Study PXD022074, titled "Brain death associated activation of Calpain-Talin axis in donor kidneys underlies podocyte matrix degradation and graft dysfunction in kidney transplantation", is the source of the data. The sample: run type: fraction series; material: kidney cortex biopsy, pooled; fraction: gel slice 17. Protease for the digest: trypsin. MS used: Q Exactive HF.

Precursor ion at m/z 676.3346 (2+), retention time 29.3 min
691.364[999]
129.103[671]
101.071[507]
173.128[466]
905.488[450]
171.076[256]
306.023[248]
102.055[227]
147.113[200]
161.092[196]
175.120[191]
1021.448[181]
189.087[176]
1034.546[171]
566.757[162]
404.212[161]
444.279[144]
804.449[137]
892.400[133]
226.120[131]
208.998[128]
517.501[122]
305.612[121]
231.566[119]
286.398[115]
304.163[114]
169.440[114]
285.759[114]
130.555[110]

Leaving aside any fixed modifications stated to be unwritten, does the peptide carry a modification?
No, none to report.

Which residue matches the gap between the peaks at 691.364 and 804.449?
Spacing 113.085 -> leucine or isoleucine (L/I), residue mass 113.084.

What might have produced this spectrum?
TSEETISTVQEK (very high)

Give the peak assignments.
101.071 -> imm Q; 102.055 -> imm E; 129.103 -> y1-H2O+; 147.113 -> y1+; 161.092 -> a2+; 171.076 -> b2-H2O+; 189.087 -> b2+; 404.212 -> y3+; 691.364 -> y6+; 804.449 -> y7+; 905.488 -> y8+; 1034.546 -> y9+

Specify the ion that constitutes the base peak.
The annotation at m/z 691.364 is y6+, which stands for the last 6 residues (STVQEK), charge 1+.

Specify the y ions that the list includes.
y1, y3, y6, y7, y8 and y9.